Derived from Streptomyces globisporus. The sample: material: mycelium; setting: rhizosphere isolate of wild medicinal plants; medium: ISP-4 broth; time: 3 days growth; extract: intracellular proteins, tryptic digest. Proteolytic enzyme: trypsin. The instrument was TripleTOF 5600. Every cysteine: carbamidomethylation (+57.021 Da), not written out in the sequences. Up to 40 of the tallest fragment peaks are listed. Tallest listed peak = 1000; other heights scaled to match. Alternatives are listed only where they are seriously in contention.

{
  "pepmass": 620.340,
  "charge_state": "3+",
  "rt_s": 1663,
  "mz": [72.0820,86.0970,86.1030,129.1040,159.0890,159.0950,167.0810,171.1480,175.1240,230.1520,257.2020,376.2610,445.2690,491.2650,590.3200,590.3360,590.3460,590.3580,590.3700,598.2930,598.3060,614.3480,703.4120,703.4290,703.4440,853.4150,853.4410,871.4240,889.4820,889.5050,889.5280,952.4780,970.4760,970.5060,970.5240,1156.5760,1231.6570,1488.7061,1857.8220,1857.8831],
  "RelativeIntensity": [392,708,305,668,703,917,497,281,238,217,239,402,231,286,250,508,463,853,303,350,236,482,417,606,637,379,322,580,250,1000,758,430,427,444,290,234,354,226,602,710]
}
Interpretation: EMQKVPSAVWIVDTKK - 0.90
Mods: none | Molecular formula: C84H139N21O24S | Calculated monoisotopic mass: 1858.0023 Da | Species: Streptomyces globisporus | Neutral mass: 1857.998 Da
Labelled peaks:
376.2610 y(3)
590.3460 y(5)
703.4290 y(6)
889.5050 y(7)
445.2690 y(7)^2
871.4240 b(8)
970.5060 b(9)
1156.5760 b(10)
598.3060 b(5)-18
853.4150 b(8)-18
952.4780 b(9)-18
614.3480 p-18^3
72.0820 imm(V)
86.0970 imm(L/I)
159.0890 imm(W)